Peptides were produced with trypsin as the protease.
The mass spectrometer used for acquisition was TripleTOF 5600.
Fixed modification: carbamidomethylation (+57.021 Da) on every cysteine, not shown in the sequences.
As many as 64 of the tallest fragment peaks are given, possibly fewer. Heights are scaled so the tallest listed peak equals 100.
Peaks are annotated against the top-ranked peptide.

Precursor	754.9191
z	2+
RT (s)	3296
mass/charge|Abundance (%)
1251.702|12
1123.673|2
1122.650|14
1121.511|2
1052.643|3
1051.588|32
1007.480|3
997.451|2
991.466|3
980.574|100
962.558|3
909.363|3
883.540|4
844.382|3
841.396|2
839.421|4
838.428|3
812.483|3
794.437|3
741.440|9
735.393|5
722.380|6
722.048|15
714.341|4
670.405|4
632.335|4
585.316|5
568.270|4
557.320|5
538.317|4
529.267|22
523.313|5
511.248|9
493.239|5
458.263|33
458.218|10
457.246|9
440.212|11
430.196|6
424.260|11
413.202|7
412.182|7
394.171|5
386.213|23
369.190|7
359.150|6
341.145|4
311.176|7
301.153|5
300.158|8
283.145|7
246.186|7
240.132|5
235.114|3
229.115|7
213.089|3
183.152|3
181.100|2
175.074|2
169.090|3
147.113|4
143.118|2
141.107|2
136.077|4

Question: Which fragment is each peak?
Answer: [(147.113, "y_1"), (246.186, "y_2"), (458.263, "y_4"), (557.320, "y_5"), (670.405, "y_6"), (741.440, "y_7"), (812.483, "y_8"), (883.540, "y_9"), (980.574, "y_10"), (1122.650, "y_12"), (1251.702, "y_13"), (458.218, "b_5"), (529.267, "b_6"), (839.421, "b_10"), (1051.588, "b_12"), (962.558, "y_10-H2O"), (240.132, "b_3-H2O"), (440.212, "b_5-H2O"), (511.248, "b_6-H2O"), (213.089, "PD internal")]

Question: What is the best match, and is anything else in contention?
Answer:
1. SAVEAAPAAALVPDVK (99%)

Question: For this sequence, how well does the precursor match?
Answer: Error in ppm: -0.6 (calculated m/z 754.9196).

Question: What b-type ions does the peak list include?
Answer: b5, b6, b10 and b12.

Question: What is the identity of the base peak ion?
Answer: That's y_10 at m/z 980.574, in other words the last 10 residues (PAAALVPDVK), charge 1+.